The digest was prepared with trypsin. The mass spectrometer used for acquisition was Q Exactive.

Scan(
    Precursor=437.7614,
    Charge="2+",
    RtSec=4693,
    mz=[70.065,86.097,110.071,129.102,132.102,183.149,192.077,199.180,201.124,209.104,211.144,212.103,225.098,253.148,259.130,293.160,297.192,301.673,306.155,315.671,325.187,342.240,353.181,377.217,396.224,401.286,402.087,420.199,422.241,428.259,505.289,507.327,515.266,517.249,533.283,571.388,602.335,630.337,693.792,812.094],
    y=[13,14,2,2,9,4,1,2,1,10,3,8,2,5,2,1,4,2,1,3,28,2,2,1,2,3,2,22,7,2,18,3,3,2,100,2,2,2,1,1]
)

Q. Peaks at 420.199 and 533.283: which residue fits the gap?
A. The difference is 113.084, which corresponds to leucine or isoleucine (L/I), residue mass 113.084.

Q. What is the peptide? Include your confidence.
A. AHPNLPIL (very high)

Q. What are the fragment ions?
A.
70.065 → immonium P
86.097 → immonium L/I
110.071 → immonium H
132.102 → y1
183.149 → int(LP-CO)
209.104 → b2
211.144 → int(LP)
212.103 → int(PN)
306.155 → b3
315.671 → b6++
325.187 → int(PNL)
342.240 → y3
420.199 → b4
422.241 → int(PNLP)
505.289 → a5
533.283 → b5
630.337 → b6

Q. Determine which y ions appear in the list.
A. y1 and y3.